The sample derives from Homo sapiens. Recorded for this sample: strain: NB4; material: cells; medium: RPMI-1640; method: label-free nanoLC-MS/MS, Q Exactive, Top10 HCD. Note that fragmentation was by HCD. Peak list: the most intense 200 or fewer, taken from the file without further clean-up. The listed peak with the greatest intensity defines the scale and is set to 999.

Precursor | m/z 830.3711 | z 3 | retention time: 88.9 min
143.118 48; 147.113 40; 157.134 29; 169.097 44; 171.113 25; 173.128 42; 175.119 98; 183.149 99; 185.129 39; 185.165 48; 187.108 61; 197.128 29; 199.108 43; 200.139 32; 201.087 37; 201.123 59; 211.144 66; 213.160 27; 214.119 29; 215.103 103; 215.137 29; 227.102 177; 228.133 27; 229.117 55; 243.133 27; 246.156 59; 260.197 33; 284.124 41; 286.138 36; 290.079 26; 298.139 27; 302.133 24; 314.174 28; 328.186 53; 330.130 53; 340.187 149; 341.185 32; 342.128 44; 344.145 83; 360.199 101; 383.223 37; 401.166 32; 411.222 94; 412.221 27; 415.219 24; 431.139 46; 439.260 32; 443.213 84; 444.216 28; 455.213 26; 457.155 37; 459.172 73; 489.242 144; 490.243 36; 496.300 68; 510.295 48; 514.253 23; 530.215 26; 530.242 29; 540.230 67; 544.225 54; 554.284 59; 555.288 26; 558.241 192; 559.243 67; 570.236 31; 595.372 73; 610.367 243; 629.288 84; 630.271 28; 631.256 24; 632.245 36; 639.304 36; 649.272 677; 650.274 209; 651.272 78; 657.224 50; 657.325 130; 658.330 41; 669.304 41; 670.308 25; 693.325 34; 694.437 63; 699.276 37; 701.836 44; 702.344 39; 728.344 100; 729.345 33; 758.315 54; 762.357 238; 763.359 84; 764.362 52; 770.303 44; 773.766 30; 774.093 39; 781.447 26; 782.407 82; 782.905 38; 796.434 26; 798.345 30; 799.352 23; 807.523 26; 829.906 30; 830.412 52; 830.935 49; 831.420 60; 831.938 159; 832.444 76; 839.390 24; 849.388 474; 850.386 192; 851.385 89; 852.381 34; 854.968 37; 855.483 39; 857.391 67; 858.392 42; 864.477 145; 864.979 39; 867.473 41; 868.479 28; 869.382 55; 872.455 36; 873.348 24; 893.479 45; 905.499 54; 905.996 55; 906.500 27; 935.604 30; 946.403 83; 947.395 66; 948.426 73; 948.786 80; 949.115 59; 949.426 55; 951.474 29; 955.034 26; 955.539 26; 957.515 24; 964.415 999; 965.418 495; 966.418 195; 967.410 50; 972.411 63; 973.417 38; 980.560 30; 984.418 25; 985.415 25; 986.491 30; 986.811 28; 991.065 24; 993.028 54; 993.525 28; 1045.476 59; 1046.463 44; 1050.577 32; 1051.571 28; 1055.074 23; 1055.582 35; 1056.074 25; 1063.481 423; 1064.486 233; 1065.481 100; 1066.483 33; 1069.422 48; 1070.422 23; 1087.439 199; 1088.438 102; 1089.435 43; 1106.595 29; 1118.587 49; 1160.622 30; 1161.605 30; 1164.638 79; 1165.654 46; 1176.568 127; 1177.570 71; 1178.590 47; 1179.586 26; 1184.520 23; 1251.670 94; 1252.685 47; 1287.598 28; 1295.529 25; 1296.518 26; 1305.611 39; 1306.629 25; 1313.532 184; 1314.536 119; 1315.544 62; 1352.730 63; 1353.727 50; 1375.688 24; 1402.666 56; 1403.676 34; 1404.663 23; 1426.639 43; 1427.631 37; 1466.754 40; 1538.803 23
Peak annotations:
  175.12 y1+
  246.16 y2+
  360.20 y3+
  489.24 y4+
  649.27 y5+
  762.36 y6+
  849.39 y7+
  964.42 y8+
  1063.48 y9+
  1176.57 y10+
  1305.61 y11+
  1402.67 y12+
  701.84 y12++
  215.10 b2+
  328.19 b3+
  443.21 b4+
  558.24 b5+
  728.34 b7+
  857.39 b8+
  972.41 b9+
  1087.44 b10+
  1313.53 b12+
  631.26 y5-H2O+
  632.25 y5-NH3+
  946.40 y8-H2O+
  1045.48 y9-H2O+
  1046.46 y9-NH3+
  1287.60 y11-H2O+
  693.33 y12-NH3++
  540.23 b5-H2O+
  639.30 b6-H2O+
  1069.42 b10-H2O+
  1295.53 b12-H2O+
  187.11 a2+
  415.22 a4+
  530.24 a5+
  143.12 internal VA-CO
  171.11 internal VA
  173.13 internal SI-CO
  185.17 internal LV-CO
  199.11 internal PE-CO
  201.09 internal AE
  201.12 internal SI
  213.16 internal LV
  215.14 internal EL-CO
  227.10 internal PE
  229.12 internal DL
  243.13 internal EL
  284.12 internal VDS-H2O
  286.14 internal DVA
  290.08 internal C[Carbamidomethyl]E
  302.13 internal VDS
  330.13 internal DDV
  340.19 internal PEL
  342.13 internal DPE
  344.15 internal DLD
  401.17 internal DDVA
  431.14 internal AEDD
  455.21 internal DPEL
  457.16 internal EDDP
  459.17 internal DLDD
  554.28 internal PELVD
  444.22 b4+ 13C
  490.24 y4+ 13C
  555.29 internal PELVD 13C
  559.24 b5+ 13C
  650.27 y5+ 13C
  651.27 y5+ 13C2
  729.35 b7+ 13C
  763.36 y6+ 13C
  764.36 y6+ 13C2
  850.39 y7+ 13C
  851.39 y7+ 13C2
  852.38 y7+ 13C3
  858.39 b8+ 13C
  965.42 y8+ 13C
  966.42 y8+ 13C2
  973.42 b9+ 13C
  1064.49 y9+ 13C
  1065.48 y9+ 13C2
  1066.48 y9+ 13C3
  1070.42 b10-H2O+ 13C
  1088.44 b10+ 13C
  1089.44 b10+ 13C2
  1177.57 y10+ 13C
  1314.54 b12+ 13C
  1315.54 b12+ 13C2
  1403.68 y12+ 13C
Candidates, best first:
1. VDLDDVAEDDPELVDSIC[Carbamidomethyl]ENAR | confident, 99%
Modified residues: carbamidomethylation on C18
Chemical formula: C101H161N27O44S
Share of listed intensity explained: 64%
Protein match: DNA replication licensing factor MCM7 (MCM7, P33993)
Location: 50-71
Protein's organism: Homo sapiens
Order not fixed by the main ion series: V1-D2, V6-A7